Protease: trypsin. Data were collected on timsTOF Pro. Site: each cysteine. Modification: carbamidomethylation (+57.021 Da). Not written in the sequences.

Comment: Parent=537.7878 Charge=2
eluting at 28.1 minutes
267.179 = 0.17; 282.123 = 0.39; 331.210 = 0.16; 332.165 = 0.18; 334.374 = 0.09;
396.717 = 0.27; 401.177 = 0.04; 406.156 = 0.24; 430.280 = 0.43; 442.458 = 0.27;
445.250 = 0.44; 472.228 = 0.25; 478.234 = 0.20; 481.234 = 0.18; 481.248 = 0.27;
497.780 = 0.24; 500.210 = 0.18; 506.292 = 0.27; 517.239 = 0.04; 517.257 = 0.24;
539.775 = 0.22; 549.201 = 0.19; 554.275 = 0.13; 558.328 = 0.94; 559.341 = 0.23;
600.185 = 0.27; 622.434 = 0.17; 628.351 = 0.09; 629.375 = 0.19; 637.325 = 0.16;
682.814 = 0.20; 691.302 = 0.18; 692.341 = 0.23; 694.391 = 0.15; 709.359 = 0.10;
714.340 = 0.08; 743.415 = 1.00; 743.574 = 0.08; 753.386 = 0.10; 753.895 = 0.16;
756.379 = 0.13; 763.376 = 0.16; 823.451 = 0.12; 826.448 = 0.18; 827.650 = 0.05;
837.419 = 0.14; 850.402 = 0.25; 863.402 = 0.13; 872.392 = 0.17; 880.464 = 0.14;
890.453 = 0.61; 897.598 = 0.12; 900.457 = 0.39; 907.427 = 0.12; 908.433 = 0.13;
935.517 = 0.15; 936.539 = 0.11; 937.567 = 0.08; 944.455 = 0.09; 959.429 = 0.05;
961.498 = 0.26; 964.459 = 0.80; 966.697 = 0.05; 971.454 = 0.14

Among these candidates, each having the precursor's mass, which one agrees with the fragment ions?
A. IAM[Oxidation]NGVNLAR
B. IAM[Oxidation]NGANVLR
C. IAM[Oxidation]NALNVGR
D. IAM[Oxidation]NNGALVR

Answer: C
b and y ions matched to peaks: 7 for A, 7 for B, 11 for C and 7 for D.

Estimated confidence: secure
What each peak is: 331.210 [y3], 332.165 [b3], 445.250 [y4], 481.248 [y9++], 500.210 [b5-NH3], 517.239 [b5], 558.328 [y5], 629.375 [y6], 743.415 [y7], 826.448 [y8-CH4SO], 890.453 [y8], 900.457 [b9], 944.455 [y9-NH3], 961.498 [y9]